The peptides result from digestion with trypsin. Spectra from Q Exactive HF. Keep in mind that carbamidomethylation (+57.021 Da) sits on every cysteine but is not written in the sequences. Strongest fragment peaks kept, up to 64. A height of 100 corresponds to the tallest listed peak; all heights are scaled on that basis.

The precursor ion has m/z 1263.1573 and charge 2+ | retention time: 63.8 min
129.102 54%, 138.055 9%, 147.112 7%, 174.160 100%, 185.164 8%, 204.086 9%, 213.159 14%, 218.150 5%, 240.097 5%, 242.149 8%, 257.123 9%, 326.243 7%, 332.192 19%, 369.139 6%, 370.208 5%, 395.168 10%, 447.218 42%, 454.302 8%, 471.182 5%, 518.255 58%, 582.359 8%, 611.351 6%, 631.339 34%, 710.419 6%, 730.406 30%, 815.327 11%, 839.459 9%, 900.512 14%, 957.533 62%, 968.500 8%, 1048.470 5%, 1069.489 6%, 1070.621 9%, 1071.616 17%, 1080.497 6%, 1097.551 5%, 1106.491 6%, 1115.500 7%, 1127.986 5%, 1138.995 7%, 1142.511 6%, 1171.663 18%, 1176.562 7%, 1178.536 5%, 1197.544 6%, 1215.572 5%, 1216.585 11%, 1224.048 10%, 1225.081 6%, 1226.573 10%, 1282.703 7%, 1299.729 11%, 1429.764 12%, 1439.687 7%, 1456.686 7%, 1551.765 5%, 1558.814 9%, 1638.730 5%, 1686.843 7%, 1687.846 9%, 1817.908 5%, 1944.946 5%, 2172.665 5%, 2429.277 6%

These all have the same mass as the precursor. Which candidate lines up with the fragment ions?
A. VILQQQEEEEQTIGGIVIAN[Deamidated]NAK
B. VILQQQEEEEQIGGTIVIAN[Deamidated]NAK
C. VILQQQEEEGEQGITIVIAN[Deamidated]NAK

Candidate A, VILQQQEEEEQTIGGIVIAN[Deamidated]NAK. b and y ions with a match: 21 for A, 19 for B and 16 for C.

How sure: 98%
Fragment assignments:
- 129.102: y1-H2O
- 147.112: y1
- 185.164: a2
- 213.159: b2
- 218.150: y2
- 242.149: int. LQ
- 257.123: int. QQ
- 326.243: b3
- 332.192: y3
- 370.208: int. LQQ
- 447.218: y4
- 454.302: b4
- 518.255: y5
- 582.359: b5
- 631.339: y6
- 710.419: b6
- 730.406: y7
- 839.459: b7
- 900.512: y9
- 957.533: y10
- 968.500: b8
- 1070.621: y11
- 1097.551: b9
- 1171.663: y12
- 1282.703: y13-NH3
- 1299.729: y13
- 1686.843: y16
- 1687.846: y16 iso1